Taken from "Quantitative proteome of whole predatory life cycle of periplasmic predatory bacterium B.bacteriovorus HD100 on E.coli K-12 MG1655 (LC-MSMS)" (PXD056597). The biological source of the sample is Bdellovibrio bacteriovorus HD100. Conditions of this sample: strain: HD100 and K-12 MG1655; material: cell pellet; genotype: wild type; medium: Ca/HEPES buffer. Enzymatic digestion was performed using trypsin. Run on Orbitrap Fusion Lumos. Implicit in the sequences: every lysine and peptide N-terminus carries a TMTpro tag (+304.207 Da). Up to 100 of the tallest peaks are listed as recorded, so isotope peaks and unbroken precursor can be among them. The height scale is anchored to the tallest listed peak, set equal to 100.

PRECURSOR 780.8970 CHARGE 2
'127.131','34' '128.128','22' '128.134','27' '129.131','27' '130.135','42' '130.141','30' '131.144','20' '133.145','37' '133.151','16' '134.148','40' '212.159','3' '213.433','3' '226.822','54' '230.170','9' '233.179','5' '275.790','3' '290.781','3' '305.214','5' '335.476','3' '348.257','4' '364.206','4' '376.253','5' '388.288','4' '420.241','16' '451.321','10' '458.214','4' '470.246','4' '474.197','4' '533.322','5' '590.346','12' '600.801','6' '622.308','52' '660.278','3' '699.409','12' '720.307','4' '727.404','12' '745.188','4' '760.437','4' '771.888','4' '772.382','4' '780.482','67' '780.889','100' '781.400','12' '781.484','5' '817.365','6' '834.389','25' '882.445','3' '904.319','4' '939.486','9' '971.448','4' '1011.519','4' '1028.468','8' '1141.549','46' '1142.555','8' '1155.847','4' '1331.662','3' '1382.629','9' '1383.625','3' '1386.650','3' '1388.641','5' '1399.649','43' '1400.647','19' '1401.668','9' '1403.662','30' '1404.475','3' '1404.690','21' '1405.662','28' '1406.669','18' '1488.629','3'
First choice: DLGHPDFNWR
Probability correct: 99%
Modified residues: only the fixed ones
Precursor mass error: -0.7 ppm
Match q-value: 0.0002
From protein: PorV/PorQ family protein (Bd3145, Q6MIL0)
Location: 312-321
Organism: Bdellovibrio bacteriovorus
Observed mass: 1559.779 Da
Fragment ions: y4 622.308 | y6 +PD 834.389 | y7 +H 971.448 | y8 +G 1028.468 | y9 +L 1141.549 | b1 +D 420.241 | b2 +L 533.322 | b3 +G 590.346 | b4 +H 727.404 | b6 +PD 939.486 | b6^2 470.246 | b8^2 +FN 600.801 | y3-NH3 458.214 | y5-NH3 720.307 | y6-NH3 817.365 | a4 699.409 | precursor-H2O^2 771.888 | int. PDFN 474.197 | int. PDFNW 660.278 | tag ion 305.214 | reporter 127.131 | reporter 128.128 | reporter 128.134 | reporter 129.131 | reporter 130.135 | reporter 130.141 | reporter 131.144 | reporter 133.145 | reporter 133.151 | reporter 134.148 | y9 M+1 1142.555